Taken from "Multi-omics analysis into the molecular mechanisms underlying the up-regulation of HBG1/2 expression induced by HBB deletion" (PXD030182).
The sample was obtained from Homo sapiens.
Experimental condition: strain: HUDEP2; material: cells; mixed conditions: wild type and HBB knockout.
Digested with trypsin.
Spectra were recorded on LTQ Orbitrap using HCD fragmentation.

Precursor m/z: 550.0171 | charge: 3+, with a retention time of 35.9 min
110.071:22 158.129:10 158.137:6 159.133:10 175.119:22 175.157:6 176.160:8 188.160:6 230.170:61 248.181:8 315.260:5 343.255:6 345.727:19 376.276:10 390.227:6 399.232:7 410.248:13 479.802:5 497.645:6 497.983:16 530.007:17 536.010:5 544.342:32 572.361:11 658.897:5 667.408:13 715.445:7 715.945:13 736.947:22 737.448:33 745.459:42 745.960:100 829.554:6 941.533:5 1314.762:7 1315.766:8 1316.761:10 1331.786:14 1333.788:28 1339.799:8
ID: [TMT6plex]-LK[TMT6plex]EEASK[TMT6plex]R (fairly confident, 95%)
Elemental formula: C64[13C]12H133N16[15N]3O20
Calculated mass: 1647.0288 Da
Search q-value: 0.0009
Source protein: Structural maintenance of chromosomes protein 1A (SMC1A, Q14683)
Position in protein: 378-385
Taxon: Homo sapiens
Precursor neutral mass: 1647.029 Da
Interpreted peaks: 175.119: y1 | 230.170: cleaved tag | 315.260: a1 | 343.255: b1 | 345.727: y4 2+ | 410.248: y5 2+ | 479.802: b4 2+ | 544.342: precursor-NH3 3+ | 829.554: b3